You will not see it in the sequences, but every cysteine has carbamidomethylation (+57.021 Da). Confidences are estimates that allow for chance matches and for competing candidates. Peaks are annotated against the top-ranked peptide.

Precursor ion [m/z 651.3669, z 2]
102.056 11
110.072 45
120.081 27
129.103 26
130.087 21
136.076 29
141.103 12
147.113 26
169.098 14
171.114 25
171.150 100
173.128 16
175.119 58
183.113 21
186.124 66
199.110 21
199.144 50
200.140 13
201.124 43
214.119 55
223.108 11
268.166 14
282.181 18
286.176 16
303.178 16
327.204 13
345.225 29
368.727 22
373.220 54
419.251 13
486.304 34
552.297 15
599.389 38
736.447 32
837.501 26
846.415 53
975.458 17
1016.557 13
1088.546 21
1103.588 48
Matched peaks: none made
Top candidate: none found

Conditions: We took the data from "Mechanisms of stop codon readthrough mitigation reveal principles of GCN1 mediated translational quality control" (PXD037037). The study covers Caenorhabditis elegans and Homo sapiens. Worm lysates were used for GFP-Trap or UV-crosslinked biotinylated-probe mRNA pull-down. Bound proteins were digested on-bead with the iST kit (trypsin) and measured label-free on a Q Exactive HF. Proteolysis: trypsin. The spectra come from Q Exactive HF, and fragmentation was by HCD.